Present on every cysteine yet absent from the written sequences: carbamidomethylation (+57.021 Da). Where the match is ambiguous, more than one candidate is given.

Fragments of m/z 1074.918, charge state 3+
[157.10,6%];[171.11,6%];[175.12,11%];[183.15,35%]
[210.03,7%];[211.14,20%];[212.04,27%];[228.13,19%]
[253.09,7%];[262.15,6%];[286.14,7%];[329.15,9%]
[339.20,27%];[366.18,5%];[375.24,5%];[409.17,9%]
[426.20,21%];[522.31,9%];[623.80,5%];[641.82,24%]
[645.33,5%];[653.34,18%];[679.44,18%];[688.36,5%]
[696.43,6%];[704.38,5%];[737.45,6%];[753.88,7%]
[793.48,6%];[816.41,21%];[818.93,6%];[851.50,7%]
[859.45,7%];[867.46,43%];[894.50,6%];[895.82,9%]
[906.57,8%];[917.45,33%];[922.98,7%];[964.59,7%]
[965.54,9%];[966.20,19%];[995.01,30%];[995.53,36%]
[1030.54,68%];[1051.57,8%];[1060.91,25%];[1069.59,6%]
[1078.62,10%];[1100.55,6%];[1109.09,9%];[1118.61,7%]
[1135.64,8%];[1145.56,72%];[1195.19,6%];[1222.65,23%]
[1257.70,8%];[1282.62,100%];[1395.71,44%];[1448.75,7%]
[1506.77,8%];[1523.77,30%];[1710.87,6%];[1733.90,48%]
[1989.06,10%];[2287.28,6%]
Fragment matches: 157.10 b1, 171.11 int(LG), 175.12 y1, 183.15 int(PI-28), 211.14 int(PI), 228.13 int(IN), 253.09 int(HD), 262.15 y2, 329.15 b3, 339.20 int(PIQ), 366.18 int(IHD), 375.24 y3, 426.20 b4, 522.31 y4, 641.82 y10^2, 653.34 y5, 704.38 int(PIQIHD), 753.88 y12-17^2, 816.41 y6, 818.93 y13^2, 867.46 y14^2, 894.50 b8, 917.45 y7, 965.54 y25^3, 995.01 y17^2, 1030.54 y8, 1051.57 y18^2, 1145.56 y9, 1282.62 y10, 1395.71 y11, 1523.77 y12, 1733.90 y14
Possible identities:
  [Carbamyl]-IGDPIKINLNLGPTPIQIHDLTYMFLSR, probability 75%
  none of these, probability 25%
Measured neutral mass: 3221.732 Da

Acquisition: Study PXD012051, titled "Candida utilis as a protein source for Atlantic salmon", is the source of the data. The specimen is from Salmo salar. Sample details: material: blood plasma. Peptides were produced with trypsin as the protease. Instrument of acquisition: Q Exactive.